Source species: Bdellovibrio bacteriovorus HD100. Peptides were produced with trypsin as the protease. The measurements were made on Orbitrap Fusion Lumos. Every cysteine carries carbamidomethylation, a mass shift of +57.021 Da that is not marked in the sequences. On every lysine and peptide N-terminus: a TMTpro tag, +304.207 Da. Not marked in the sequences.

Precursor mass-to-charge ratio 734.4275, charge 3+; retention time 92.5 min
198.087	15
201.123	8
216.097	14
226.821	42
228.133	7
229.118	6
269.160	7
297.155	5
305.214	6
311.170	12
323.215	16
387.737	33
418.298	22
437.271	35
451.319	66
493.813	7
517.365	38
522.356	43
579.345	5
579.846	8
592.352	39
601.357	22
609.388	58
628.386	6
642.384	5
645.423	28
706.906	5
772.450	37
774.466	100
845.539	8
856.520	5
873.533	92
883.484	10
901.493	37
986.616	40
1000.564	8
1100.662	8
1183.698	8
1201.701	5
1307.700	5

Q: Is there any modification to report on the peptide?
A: The answer is no.

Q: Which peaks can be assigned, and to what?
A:
774.466	b4+
873.533	b5+
451.319	y1+
609.388	y3+
522.356	y2+
986.616	b6+
517.365	b2+
901.493	y5+
772.450	y4+
645.423	b3+
418.298	b1+
198.087	NT-H2O internal
216.097	NT internal
883.484	y5-H2O+
201.123	TV internal
845.539	a5+
1100.662	b7+
1000.564	y6+
1183.698	b8-H2O+
228.133	VQ internal
305.214	cleaved tag
229.118	EV internal
1201.701	b8+

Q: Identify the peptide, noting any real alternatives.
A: LVQEVINTVEYSAK (confidence 0.99)

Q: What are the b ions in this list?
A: b1, b2, b3, b4, b5, b6, b7 and b8.

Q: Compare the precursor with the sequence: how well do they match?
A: A theoretical m/z of 734.4273 puts the error at +0.3 ppm.

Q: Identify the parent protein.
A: Sensory/regulatory protein RpfC (Bd3430, Q6MHV5), residues 311 to 324.

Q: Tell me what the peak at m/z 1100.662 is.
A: Identity of m/z 1100.662: b7+ - the first 7 residues (LVQEVIN), charge 1+.